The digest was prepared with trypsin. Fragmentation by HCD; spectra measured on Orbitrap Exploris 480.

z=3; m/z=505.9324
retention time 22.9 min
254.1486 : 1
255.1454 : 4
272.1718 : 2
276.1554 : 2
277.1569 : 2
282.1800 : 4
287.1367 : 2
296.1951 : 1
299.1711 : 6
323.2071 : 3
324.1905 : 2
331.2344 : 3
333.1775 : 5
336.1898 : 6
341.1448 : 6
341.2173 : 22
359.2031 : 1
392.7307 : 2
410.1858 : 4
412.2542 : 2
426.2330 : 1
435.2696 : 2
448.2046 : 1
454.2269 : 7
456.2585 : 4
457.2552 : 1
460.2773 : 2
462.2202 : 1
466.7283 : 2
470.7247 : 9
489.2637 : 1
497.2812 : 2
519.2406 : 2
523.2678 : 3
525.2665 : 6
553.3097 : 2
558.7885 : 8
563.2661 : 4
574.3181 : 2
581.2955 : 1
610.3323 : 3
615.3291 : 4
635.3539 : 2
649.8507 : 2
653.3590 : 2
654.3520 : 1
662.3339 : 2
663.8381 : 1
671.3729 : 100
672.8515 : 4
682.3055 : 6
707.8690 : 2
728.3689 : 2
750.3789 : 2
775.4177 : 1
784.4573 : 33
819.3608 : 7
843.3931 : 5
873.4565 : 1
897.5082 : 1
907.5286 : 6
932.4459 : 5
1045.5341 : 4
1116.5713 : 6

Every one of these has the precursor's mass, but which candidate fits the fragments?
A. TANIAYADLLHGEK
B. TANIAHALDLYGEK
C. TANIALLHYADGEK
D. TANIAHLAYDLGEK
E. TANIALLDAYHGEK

C, which is TANIALLHYADGEK. Matched b and y ions by option: 9 for A, 10 for B, 16 for C, 9 for D and 13 for E.

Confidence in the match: 0.99
Fragment annotation: 276.1554 -> y2 | 333.1775 -> y3 | 448.2046 -> y4 | 519.2406 -> y5 | 682.3055 -> y6 | 819.3608 -> y7 | 410.1858 -> y7(2+) | 932.4459 -> y8 | 466.7283 -> y8(2+) | 1045.5341 -> y9 | 523.2678 -> y9(2+) | 1116.5713 -> y10 | 558.7885 -> y10(2+) | 615.3291 -> y11(2+) | 707.8690 -> y13(2+) | 287.1367 -> b3 | 663.8381 -> y12-17(2+) | 454.2269 -> b5-17 | 299.1711 -> internal ANI | 412.2542 -> internal NIAL | 435.2696 -> internal ALLH
Probably mixed in: NLIPNELAK, charge 2, m/z 506.30; its peaks: 331.2344 -> y3 | 341.2173 -> b3 | 460.2773 -> y4 | 574.3181 -> y5 | 671.3729 -> y6 | 784.4573 -> y7